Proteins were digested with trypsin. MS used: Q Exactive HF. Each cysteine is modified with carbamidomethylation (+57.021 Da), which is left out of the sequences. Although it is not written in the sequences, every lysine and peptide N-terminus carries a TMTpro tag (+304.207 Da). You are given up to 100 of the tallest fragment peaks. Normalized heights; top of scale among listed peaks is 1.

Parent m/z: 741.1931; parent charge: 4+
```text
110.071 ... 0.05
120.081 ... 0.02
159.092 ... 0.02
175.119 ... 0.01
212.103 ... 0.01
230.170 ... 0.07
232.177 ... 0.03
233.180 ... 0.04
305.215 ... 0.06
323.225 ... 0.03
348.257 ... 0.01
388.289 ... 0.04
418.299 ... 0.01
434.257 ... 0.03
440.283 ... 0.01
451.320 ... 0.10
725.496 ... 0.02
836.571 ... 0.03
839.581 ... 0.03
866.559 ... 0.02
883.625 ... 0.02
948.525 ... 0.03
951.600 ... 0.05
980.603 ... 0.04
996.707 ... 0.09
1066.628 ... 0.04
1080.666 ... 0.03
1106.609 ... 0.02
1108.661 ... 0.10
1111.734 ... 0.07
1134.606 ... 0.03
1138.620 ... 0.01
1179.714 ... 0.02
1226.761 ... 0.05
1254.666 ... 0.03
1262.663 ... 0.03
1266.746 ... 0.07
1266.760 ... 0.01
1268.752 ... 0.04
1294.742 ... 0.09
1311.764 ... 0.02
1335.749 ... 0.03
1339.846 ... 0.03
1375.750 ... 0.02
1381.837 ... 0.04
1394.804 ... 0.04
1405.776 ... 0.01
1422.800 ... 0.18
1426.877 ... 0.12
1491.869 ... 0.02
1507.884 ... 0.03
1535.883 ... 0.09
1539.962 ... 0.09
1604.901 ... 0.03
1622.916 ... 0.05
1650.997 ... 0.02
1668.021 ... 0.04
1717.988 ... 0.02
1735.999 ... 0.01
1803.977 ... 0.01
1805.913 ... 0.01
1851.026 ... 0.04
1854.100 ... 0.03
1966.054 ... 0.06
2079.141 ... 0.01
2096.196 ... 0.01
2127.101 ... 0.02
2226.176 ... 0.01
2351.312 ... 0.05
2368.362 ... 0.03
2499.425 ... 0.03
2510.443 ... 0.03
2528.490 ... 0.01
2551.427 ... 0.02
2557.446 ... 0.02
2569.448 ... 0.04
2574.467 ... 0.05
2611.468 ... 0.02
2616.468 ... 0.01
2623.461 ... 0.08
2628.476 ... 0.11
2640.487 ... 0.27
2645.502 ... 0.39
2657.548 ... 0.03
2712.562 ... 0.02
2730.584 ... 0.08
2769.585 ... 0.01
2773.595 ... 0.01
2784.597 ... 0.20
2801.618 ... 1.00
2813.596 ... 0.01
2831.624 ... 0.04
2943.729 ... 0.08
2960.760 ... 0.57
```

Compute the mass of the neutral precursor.
Subtract 1.00728 from the m/z and multiply the result by 4: 2960.743 Da.

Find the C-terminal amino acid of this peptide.
Lysine, i.e. K.

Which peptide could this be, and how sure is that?
EKNQWQLSLDDLKK (0.99)

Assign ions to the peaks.
- b6, 1422.80
- y7, 1426.88
- b4, 1108.66
- y1, 451.32
- b5, 1294.74
- y3, 996.71
- b7, 1535.88
- y8, 1539.96
- a5, 1266.75
- y4, 1111.73
- tag ion, 305.22
- b11, 1966.05
- y5, 1226.76
- b8, 1622.92
- y9, 1668.02
- a6, 1394.80
- b10, 1851.03
- b3, 980.60
- a4, 1080.67
- b8-18, 1604.90
- y6, 1339.85
- b1, 434.26
- y10, 1854.10
- a7, 1507.88
- y9-17, 1651.00
- y2, 883.63
- b9-18, 1717.99
- b2, 866.56
- Imm-W, 159.09
- b12, 2079.14
- y13, 2528.49
- y12, 2096.20
- b9, 1736.00
- b6-17, 1405.78

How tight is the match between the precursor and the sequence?
The error is -0.3 ppm relative to the theoretical m/z of 741.1933.

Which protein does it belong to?
2',3'-cyclic-nucleotide 3'-phosphodiesterase (Cnp, P13233), residues 162 to 175.

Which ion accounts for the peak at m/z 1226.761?
Identity of m/z 1226.761: y5 - the last 5 residues (DDLKK), charge 1+.

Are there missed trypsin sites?
2 missed: after K2 and K13.